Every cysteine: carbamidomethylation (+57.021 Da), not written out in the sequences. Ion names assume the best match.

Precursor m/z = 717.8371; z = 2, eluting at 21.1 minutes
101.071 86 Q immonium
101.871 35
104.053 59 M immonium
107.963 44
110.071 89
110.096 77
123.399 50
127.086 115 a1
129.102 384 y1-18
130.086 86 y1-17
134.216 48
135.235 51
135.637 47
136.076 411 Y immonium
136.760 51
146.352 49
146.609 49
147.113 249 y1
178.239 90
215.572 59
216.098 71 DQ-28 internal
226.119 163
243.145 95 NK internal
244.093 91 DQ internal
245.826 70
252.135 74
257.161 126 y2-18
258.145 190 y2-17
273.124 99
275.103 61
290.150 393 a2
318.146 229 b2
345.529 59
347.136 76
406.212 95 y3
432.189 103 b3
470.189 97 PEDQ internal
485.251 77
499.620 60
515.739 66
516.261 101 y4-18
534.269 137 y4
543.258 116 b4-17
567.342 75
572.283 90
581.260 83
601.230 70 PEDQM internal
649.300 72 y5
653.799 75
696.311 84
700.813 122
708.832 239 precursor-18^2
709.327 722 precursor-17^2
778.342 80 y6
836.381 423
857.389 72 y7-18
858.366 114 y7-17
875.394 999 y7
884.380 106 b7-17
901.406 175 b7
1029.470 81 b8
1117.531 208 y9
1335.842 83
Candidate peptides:
- (+26)-QYNKPEDQMQK (confidence 85%)
Mods: an acetaldehyde adduct on the N-terminus; Error: -0.9 ppm; Explained intensity: 71%; Bonds covered: 8 of 10; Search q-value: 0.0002; Protein match: Membrane protein insertase YidC (yidC, A0A2D3L8E2); Location: 419-429; Organism: Prevotella intermedia; Precursor neutral mass: 1433.660 Da; Order taken from the database: Q1-Y2, M9-Q10

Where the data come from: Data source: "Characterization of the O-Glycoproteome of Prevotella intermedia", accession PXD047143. Sampled organism(s): Prevotella intermedia ATCC 25611 = DSM 20706. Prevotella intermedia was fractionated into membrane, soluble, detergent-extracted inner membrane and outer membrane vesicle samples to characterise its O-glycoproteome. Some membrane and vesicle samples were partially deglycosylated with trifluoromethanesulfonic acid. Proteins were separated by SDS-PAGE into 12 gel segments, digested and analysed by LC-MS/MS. Conditions of this sample: strain: ATCC 25611. Digestion enzyme: trypsin. MS used: Orbitrap Fusion Lumos.